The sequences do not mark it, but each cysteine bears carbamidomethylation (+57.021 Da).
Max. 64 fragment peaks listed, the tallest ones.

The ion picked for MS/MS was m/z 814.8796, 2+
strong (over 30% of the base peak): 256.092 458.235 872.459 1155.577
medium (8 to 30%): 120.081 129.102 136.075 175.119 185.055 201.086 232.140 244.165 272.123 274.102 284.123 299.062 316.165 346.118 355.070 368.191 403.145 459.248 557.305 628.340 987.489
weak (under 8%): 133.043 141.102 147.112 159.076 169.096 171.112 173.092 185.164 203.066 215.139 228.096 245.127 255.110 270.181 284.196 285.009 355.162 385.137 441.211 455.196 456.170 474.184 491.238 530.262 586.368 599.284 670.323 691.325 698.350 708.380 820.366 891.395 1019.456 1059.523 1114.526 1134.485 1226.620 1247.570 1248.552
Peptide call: DSAEAPADPFAVPEGR
Certainty: 99%
Runners-up: none found
Mods: none; Calculated monoisotopic mass: 1627.7478 Da; Error: -1.9 ppm; Share of listed intensity explained: 72%; Neutral mass: 1627.745 Da; Order not fixed by the main ion series: D1-S2, P6-A7, P9-F10, P13-E14
Peak annotations: 872.459 y8, 458.235 y4, 1155.577 y11, 256.092 b3-H2O, 284.123 PAD internal, 201.086 AE internal, 232.140 y2, 185.055 b2-H2O, 175.119 y1, 403.145 b4, 120.081 imm(F), 272.123 AEA internal, 557.305 y5, 987.489 y9, 274.102 b3, 316.165 PFA internal, 628.340 y6, 169.096 AP internal, 141.102 AP-CO internal, 441.211 y4-NH3, 1226.620 y12, 474.184 b5, 355.162 APAD internal, 599.284 PADPFA internal, 245.127 PF internal, 159.076 SA internal, 173.092 AE-CO internal, 203.066 b2, 385.137 b4-H2O, 171.112 AV internal, 456.170 b5-H2O

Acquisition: Source species: Homo sapiens. The sample: material: lung tissue; clinical group: lung squamous cell carcinoma tumor; method: label-free LC-MS/MS, Q Exactive, basic reversed-phase fractionation; fraction: bRPLC fraction 12. Acquired with HCD fragmentation.